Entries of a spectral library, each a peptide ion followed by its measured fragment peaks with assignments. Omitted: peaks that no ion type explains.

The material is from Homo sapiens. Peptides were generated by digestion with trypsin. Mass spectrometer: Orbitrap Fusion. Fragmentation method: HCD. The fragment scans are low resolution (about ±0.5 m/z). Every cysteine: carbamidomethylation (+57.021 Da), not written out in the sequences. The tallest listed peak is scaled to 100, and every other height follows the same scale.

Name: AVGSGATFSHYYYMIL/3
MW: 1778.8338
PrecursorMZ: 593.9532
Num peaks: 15
120.1 37 immonium F
132.1 100 y1
136.1 90 immonium Y
143.1 67 a2
228.1 20 b3
245.2 34 y2
376.3 14 y3
540.0 37 b11(2+)
588.0 17 precursor-H2O(3+)
621.5 22 b12(2+)
691.3 14 b8
1071.5 14 y8-H2O
1241.6 20 b12
1242.5 14 b12 M+1
1404.6 18 b13
Certainty: very high

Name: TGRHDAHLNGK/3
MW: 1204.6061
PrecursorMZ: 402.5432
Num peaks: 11
110.2 37 immonium H
129.1 100 y1-H2O
147.1 31 y1
159.1 24 b2
203.9 25 y2
315.1 25 b3
318.0 26 y3
320.1 43 y6(2+) or b6(2+)
431.2 24 y4
530.6 26 b10(2+)
567.4 33 b5
Certainty: very high